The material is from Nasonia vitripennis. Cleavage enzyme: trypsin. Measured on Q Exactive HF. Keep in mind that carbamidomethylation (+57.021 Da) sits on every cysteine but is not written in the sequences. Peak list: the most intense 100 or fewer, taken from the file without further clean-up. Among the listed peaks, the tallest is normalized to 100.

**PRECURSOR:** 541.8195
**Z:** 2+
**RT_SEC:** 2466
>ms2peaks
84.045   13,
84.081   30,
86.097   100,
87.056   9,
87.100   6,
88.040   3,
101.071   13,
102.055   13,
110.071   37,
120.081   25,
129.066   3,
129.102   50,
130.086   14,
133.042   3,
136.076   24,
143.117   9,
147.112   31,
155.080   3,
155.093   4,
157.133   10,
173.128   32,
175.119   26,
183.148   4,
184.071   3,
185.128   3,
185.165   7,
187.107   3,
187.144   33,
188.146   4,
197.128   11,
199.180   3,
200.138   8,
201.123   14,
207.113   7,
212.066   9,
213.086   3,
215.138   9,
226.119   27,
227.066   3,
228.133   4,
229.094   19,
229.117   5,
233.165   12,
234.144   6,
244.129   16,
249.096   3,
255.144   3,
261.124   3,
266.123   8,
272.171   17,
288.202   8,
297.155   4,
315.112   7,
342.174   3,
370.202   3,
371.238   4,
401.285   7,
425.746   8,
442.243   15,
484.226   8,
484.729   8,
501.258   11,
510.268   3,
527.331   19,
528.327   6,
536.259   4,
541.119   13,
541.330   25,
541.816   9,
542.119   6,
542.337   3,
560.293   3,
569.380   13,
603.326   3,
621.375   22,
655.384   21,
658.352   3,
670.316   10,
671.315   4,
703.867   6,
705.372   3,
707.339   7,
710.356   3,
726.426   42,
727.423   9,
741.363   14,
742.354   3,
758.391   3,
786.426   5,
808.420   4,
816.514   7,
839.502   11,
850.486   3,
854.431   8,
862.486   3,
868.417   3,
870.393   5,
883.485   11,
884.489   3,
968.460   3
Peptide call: GSVIAQGVVPR
Chance of being right: 99%
Calculated monoisotopic mass: 1081.6244 Da; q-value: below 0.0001; Species: Nasonia vitripennis; Neutral mass: 1081.624 Da
Identified fragments:
- 84.045: imm. Q-17
- 86.097: imm. L/I
- 87.100: imm. L/I M+1
- 101.071: imm. Q
- 175.119: y1
- 226.119: b3-18
- 244.129: b3
- 255.144: y2-17
- 272.171: y2
- 371.238: y3
- 527.331: y5
- 541.816: precursor^2
- 655.384: y6
- 726.426: y7
- 727.423: y7 M+1
- 839.502: y8